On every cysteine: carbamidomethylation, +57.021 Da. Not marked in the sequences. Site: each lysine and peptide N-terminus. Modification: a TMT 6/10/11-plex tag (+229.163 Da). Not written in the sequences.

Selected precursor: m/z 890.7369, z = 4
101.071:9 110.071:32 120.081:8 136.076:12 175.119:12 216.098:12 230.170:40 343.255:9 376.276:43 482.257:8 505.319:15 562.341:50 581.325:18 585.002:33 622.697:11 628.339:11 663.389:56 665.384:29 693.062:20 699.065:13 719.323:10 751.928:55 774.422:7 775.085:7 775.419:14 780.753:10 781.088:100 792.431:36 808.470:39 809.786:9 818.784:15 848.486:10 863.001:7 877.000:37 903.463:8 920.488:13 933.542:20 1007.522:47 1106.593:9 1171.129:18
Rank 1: LTQSEEIKDIHIQTMDLVSQETGEK
Confidence: 99%
Other possibilities: none close
Chemical formula: C145[13C]12H262N35[15N]3O52S
Theoretical neutral mass: 3558.9060 Da
Error: +3.5 ppm
Share of listed intensity explained: 83%
Backbone bonds with an ion: 16 of 24
Protein: STE20-like serine/threonine-protein kinase (Slk, O08815)
Location: 483-507
Taxon: Rattus norvegicus
Measured neutral mass: 3558.918 Da
Residues the ladder does not order: T2-D9, M15-D16
Peaks accounted for:
b16³⁺	781.088
y4	663.389
b9²⁺	751.928
y3	562.341
y7	1007.522
y1	376.276
whole tag	230.170
b10²⁺	808.470
b11²⁺	877.000
y5	792.431
b11³⁺	585.002
Imm-H	110.071
b13³⁺	665.384
b12²⁺	933.542
b16²⁺	1171.129
y2	505.319
b17³⁺	818.784
y6	920.488
b14³⁺	699.065
int QS	216.098
b12³⁺	622.697
Imm-Q	101.071
y8	1106.593
b1	343.255
y6-NH3	903.463
y5-H2O	774.422

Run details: The specimen is from Rattus norvegicus. The study asks how glucose stimulation changes protein phosphorylation and kinase activity over time in insulin-secreting rat beta-cells. INS-1E cells were exposed to high glucose (16.7 mM) or kept at low glucose (2.5 mM) for 5, 30 and 60 min. Samples were TMT10plex-multiplexed, so each run holds several conditions, and both phospho-enriched and non-enriched fractions were analysed. The protease used was trypsin. The spectra were recorded on LTQ Orbitrap Elite.